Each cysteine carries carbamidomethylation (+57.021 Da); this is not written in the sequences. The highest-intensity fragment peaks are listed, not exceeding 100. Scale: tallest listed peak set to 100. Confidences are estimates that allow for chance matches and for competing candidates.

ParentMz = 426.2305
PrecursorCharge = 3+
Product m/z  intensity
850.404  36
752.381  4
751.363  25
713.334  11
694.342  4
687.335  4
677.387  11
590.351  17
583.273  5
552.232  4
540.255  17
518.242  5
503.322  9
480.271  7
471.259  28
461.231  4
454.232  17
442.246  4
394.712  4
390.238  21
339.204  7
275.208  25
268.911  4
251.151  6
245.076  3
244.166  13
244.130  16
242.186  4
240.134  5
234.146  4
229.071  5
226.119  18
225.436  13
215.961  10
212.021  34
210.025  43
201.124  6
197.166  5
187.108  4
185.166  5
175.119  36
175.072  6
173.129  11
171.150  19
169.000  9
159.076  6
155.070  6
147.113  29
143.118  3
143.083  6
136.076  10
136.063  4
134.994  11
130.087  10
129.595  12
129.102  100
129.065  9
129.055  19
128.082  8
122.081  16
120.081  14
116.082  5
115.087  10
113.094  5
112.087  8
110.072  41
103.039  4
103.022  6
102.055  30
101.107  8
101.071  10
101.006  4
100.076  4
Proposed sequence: KINDESSIDKK
Est. probability: 0.99
Competing matches: nothing close
PTMs: none
Precursor mass error: +2.1 ppm
Bonds covered: 9 of 10
Order not fixed by the main ion series: K1-I2
Interpreted peaks: 101.107 -> a1, 102.055 -> immonium E, 129.102 -> y1-H2O, 129.595 -> y2-NH3^2, 130.087 -> y1-NH3, 147.113 -> y1, 187.108 -> y3-NH3^2, 242.186 -> b2, 275.208 -> y2, 339.204 -> b3-NH3, 390.238 -> y3, 394.712 -> y7-H2O^2, 454.232 -> b4-NH3, 461.231 -> y8^2, 471.259 -> b4, 503.322 -> y4, 518.242 -> y9^2, 583.273 -> b5-NH3, 590.351 -> y5, 677.387 -> y6, 687.335 -> b6

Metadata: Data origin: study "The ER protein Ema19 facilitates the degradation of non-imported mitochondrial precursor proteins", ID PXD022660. Organisms in this study: Chlamydomonas reinhardtii and Saccharomyces cerevisiae. The sample: material: cell lysate; medium: full medium with 2% glucose; extract: GFP-Trap co-immunoprecipitation, on-bead tryptic digest. The protein sample was treated with trypsin for digestion. The experiment used Q Exactive HF as its mass spectrometer. Charge deconvolution was applied to those fragments whose charge was readable.